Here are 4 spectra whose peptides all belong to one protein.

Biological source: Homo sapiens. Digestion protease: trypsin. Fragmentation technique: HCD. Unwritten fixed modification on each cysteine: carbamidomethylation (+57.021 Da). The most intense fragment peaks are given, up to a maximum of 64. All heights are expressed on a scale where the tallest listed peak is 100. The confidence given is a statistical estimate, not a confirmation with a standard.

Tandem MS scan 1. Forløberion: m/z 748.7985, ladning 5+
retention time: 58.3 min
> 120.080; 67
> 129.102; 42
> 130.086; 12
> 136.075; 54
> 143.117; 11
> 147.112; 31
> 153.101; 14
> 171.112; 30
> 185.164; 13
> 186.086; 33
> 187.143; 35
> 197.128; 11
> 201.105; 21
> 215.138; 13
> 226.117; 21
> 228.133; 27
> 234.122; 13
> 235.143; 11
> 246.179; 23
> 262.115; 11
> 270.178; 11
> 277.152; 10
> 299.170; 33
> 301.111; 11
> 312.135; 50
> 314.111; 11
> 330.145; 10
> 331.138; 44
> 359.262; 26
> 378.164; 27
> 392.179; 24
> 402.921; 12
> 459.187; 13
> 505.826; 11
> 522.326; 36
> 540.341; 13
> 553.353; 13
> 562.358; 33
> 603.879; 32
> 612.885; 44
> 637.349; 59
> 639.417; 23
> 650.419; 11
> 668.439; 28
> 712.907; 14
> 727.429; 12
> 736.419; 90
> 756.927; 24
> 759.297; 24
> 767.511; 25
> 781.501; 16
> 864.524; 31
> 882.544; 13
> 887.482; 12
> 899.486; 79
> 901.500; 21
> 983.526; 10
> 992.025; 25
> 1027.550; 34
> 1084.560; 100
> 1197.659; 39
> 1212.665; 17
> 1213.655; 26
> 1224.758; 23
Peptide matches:
- KKLQGLVAATITPMTENGEINFSVIGQYVDYLVK: firm, 99%
Fragment ions:
> 120.080; 67 (imm(F))
> 129.102; 42 (b2^2)
> 130.086; 12 (y1-NH3)
> 136.075; 54 (imm(Y))
> 143.117; 11 (GL-CO internal)
> 147.112; 31 (y1)
> 153.101; 14 (none)
> 171.112; 30 (GL internal)
> 185.164; 13 (none)
> 186.086; 33 (QG internal)
> 187.143; 35 (TI-CO internal)
> 197.128; 11 (TI-H2O internal)
> 201.105; 21 (none)
> 215.138; 13 (TI internal)
> 226.117; 21 (none)
> 228.133; 27 (IN internal)
> 234.122; 13 (NF-CO internal)
> 235.143; 11 (none)
> 246.179; 23 (y2)
> 262.115; 11 (NF internal)
> 270.178; 11 (GLV internal)
> 277.152; 10 (YL internal)
> 299.170; 33 (LQG internal)
> 301.111; 11 (ENG internal)
> 312.135; 50 (TPM-H2O internal)
> 314.111; 11 (none)
> 330.145; 10 (TPM internal)
> 331.138; 44 (none)
> 359.262; 26 (y3)
> 378.164; 27 (YVD internal)
> 392.179; 24 (DYL internal)
> 402.921; 12 (none)
> 459.187; 13 (PMTE internal)
> 505.826; 11 (b10^2)
> 522.326; 36 (y4)
> 540.341; 13 (none)
> 553.353; 13 (b11-H2O^2)
> 562.358; 33 (b11^2)
> 603.879; 32 (b12-H2O^2)
> 612.885; 44 (b12^2)
> 637.349; 59 (y5)
> 639.417; 23 (none)
> 650.419; 11 (b6-H2O)
> 668.439; 28 (b6)
> 712.907; 14 (none)
> 727.429; 12 (none)
> 736.419; 90 (y6)
> 756.927; 24 (none)
> 759.297; 24 (none)
> 767.511; 25 (b7)
> 781.501; 16 (none)
> 864.524; 31 (none)
> 882.544; 13 (none)
> 887.482; 12 (none)
> 899.486; 79 (y7)
> 901.500; 21 (none)
> 983.526; 10 (b19-NH3^2)
> 992.025; 25 (b19^2)
> 1027.550; 34 (y8)
> 1084.560; 100 (y9)
> 1197.659; 39 (y10)
> 1212.665; 17 (none)
> 1213.655; 26 (b23-H2O^2)
> 1224.758; 23 (b12)

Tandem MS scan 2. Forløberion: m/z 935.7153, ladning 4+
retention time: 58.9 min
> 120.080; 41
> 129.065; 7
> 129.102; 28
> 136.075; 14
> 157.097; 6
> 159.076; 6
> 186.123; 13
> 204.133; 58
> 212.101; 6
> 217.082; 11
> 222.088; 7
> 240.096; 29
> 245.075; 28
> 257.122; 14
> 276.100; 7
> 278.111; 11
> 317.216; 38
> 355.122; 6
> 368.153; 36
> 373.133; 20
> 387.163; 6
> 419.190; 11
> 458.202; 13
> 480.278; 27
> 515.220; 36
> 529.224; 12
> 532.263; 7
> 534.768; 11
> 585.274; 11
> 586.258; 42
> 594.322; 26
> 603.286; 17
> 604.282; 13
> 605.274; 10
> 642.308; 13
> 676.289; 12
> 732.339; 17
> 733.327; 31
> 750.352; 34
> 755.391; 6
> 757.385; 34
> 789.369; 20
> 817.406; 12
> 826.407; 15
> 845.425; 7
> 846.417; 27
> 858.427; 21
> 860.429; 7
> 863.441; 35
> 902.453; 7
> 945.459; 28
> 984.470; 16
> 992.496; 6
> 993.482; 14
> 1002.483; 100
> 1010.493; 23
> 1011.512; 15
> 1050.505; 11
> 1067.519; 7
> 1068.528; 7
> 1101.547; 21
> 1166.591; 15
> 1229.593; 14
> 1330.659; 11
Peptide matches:
- QQQFAFLFGVDEQLLSALVM[+15.9949]GATGAVGSTYNYLGK: firm, 99%
Fragment ions:
> 120.080; 41 (imm(F))
> 129.065; 7 (GA internal)
> 129.102; 28 (y1-H2O)
> 136.075; 14 (imm(Y))
> 157.097; 6 (GV internal)
> 159.076; 6 (SA internal)
> 186.123; 13 (y2-H2O)
> 204.133; 58 (y2)
> 212.101; 6 (none)
> 217.082; 11 (DE-CO internal)
> 222.088; 7 (none)
> 240.096; 29 (b2-NH3)
> 245.075; 28 (DE internal)
> 257.122; 14 (b2)
> 276.100; 7 (M[+15.9949]GA internal)
> 278.111; 11 (YN internal)
> 317.216; 38 (y3)
> 355.122; 6 (DEQ-H2O internal)
> 368.153; 36 (b3-NH3)
> 373.133; 20 (DEQ internal)
> 387.163; 6 (none)
> 419.190; 11 (FGVD internal)
> 458.202; 13 (none)
> 480.278; 27 (y4)
> 515.220; 36 (b4-NH3)
> 529.224; 12 (none)
> 532.263; 7 (none)
> 534.768; 11 (none)
> 585.274; 11 (b5-H2O)
> 586.258; 42 (b5-NH3)
> 594.322; 26 (y5)
> 603.286; 17 (b5)
> 604.282; 13 (none)
> 605.274; 10 (none)
> 642.308; 13 (none)
> 676.289; 12 (none)
> 732.339; 17 (b6-H2O)
> 733.327; 31 (b6-NH3)
> 750.352; 34 (b6)
> 755.391; 6 (none)
> 757.385; 34 (y6)
> 789.369; 20 (none)
> 817.406; 12 (none)
> 826.407; 15 (none)
> 845.425; 7 (b7-H2O)
> 846.417; 27 (b7-NH3)
> 858.427; 21 (y7)
> 860.429; 7 (none)
> 863.441; 35 (b7)
> 902.453; 7 (none)
> 945.459; 28 (y8)
> 984.470; 16 (y9-H2O)
> 992.496; 6 (b8-H2O)
> 993.482; 14 (b8-NH3)
> 1002.483; 100 (y9)
> 1010.493; 23 (b8)
> 1011.512; 15 (none)
> 1050.505; 11 (b9-NH3)
> 1067.519; 7 (b9)
> 1068.528; 7 (b9 M+1)
> 1101.547; 21 (y10)
> 1166.591; 15 (b10)
> 1229.593; 14 (y12)
> 1330.659; 11 (y13)

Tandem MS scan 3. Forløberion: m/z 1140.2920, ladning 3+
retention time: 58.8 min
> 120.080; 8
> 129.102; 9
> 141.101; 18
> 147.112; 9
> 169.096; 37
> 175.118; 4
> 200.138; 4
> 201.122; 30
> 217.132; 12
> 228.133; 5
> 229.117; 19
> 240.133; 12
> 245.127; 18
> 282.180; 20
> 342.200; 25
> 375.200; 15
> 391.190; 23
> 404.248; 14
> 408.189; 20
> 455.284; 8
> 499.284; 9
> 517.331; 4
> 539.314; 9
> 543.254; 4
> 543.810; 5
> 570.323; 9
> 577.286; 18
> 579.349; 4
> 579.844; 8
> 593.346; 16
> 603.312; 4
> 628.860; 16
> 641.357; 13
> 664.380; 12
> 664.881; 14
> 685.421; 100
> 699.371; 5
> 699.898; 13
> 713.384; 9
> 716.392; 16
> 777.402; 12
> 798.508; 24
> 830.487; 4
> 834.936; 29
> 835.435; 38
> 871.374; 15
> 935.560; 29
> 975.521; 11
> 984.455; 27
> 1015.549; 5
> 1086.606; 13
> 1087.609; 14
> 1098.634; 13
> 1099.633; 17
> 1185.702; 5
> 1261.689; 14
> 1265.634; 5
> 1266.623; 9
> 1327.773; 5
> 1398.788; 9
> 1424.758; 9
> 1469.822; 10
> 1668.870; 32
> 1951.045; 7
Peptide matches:
- DILINFLKEVAAAAPALPFYYYHIPALTGVK: firm, 99%
Fragment ions:
> 120.080; 8 (imm(F))
> 129.102; 9 (y1-H2O)
> 141.101; 18 (AP-CO internal)
> 147.112; 9 (y1)
> 169.096; 37 (AP internal)
> 175.118; 4 (none)
> 200.138; 4 (IN-CO internal)
> 201.122; 30 (a2)
> 217.132; 12 (PF-CO internal)
> 228.133; 5 (IN internal)
> 229.117; 19 (b2)
> 240.133; 12 (AAP internal)
> 245.127; 18 (PF internal)
> 282.180; 20 (PAL internal)
> 342.200; 25 (b3)
> 375.200; 15 (INF internal)
> 391.190; 23 (none)
> 404.248; 14 (y4)
> 408.189; 20 (PFY internal)
> 455.284; 8 (b4)
> 499.284; 9 (none)
> 517.331; 4 (y5)
> 539.314; 9 (PALTGV internal)
> 543.254; 4 (none)
> 543.810; 5 (b9^2)
> 570.323; 9 (none)
> 577.286; 18 (none)
> 579.349; 4 (none)
> 579.844; 8 (none)
> 593.346; 16 (b10^2)
> 603.312; 4 (none)
> 628.860; 16 (b11^2)
> 641.357; 13 (none)
> 664.380; 12 (b12^2)
> 664.881; 14 (b12^2 M+1)
> 685.421; 100 (y7)
> 699.371; 5 (b6-NH3)
> 699.898; 13 (b13^2)
> 713.384; 9 (none)
> 716.392; 16 (b6)
> 777.402; 12 (y13-H2O^2)
> 798.508; 24 (y8)
> 830.487; 4 (none)
> 834.936; 29 (y14^2)
> 835.435; 38 (y14^2 M+1)
> 871.374; 15 (PFYYYH internal)
> 935.560; 29 (y9)
> 975.521; 11 (y17^2)
> 984.455; 27 (none)
> 1015.549; 5 (none)
> 1086.606; 13 (b9)
> 1087.609; 14 (b9 M+1)
> 1098.634; 13 (y10)
> 1099.633; 17 (y10 M+1)
> 1185.702; 5 (none)
> 1261.689; 14 (y11)
> 1265.634; 5 (none)
> 1266.623; 9 (none)
> 1327.773; 5 (none)
> 1398.788; 9 (b13)
> 1424.758; 9 (y12)
> 1469.822; 10 (b14)
> 1668.870; 32 (y14)
> 1951.045; 7 (none)

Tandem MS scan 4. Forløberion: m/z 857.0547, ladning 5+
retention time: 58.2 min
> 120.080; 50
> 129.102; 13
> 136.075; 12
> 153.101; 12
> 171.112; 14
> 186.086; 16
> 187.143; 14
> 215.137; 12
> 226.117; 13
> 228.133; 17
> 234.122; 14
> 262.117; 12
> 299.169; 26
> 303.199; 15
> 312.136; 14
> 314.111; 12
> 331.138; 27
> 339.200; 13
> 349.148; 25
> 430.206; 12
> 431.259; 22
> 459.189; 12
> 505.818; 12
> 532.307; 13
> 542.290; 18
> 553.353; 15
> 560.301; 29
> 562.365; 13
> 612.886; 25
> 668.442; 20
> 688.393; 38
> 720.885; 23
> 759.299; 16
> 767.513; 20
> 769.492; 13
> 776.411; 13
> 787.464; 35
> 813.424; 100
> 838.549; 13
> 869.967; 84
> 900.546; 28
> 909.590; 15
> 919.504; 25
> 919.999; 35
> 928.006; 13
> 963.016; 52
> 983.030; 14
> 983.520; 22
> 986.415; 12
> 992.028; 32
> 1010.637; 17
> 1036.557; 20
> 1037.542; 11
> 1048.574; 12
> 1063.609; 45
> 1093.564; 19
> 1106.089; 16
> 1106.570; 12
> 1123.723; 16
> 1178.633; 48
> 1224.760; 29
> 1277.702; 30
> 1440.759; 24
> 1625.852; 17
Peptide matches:
- KKLQGLVAATITPMTENGEINFSVIGQYVDYLVKEQGVK: firm, 99%
Fragment ions:
> 120.080; 50 (imm(F))
> 129.102; 13 (b2^2)
> 136.075; 12 (imm(Y))
> 153.101; 12 (none)
> 171.112; 14 (GL internal)
> 186.086; 16 (QG internal)
> 187.143; 14 (TI-CO internal)
> 215.137; 12 (TI internal)
> 226.117; 13 (none)
> 228.133; 17 (IN internal)
> 234.122; 14 (NF-CO internal)
> 262.117; 12 (NF internal)
> 299.169; 26 (LQG internal)
> 303.199; 15 (y3)
> 312.136; 14 (none)
> 314.111; 12 (none)
> 331.138; 27 (NFS-H2O internal)
> 339.200; 13 (none)
> 349.148; 25 (NFS internal)
> 430.206; 12 (none)
> 431.259; 22 (y4)
> 459.189; 12 (PMTE internal)
> 505.818; 12 (b10^2)
> 532.307; 13 (y9^2)
> 542.290; 18 (y5-H2O)
> 553.353; 15 (b11-H2O^2)
> 560.301; 29 (y5)
> 562.365; 13 (b11^2)
> 612.886; 25 (b12^2)
> 668.442; 20 (b6)
> 688.393; 38 (y6)
> 720.885; 23 (y12^2)
> 759.299; 16 (none)
> 767.513; 20 (b7)
> 769.492; 13 (none)
> 776.411; 13 (y13-NH3^2)
> 787.464; 35 (y7)
> 813.424; 100 (y14^2)
> 838.549; 13 (b8)
> 869.967; 84 (y15^2)
> 900.546; 28 (y8)
> 909.590; 15 (b9)
> 919.504; 25 (y16^2)
> 919.999; 35 (y16^2 M+1)
> 928.006; 13 (none)
> 963.016; 52 (y17^2)
> 983.030; 14 (b19-H2O^2)
> 983.520; 22 (b19-NH3^2)
> 986.415; 12 (none)
> 992.028; 32 (b19^2)
> 1010.637; 17 (b10)
> 1036.557; 20 (y18^2)
> 1037.542; 11 (none)
> 1048.574; 12 (b20^2)
> 1063.609; 45 (y9)
> 1093.564; 19 (y19^2)
> 1106.089; 16 (none)
> 1106.570; 12 (none)
> 1123.723; 16 (b11)
> 1178.633; 48 (y10)
> 1224.760; 29 (b12)
> 1277.702; 30 (y11)
> 1440.759; 24 (y12)
> 1625.852; 17 (y14)

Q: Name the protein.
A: N-acetylneuraminate lyase (NPL, Q9BXD5).

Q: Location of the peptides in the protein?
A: KKLQGLVAATITPMTENGEINFSVIGQYVDYLVK (6-39), KKLQGLVAATITPMTENGEINFSVIGQYVDYLVKEQGVK (6-44), DILINFLKEVAAAAPALPFYYYHIPALTGVK (122-152), QQQFAFLFGVDEQLLSALVMGATGAVGSTYNYLGK (191-225).

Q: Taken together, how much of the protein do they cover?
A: 105/320 residues (33%).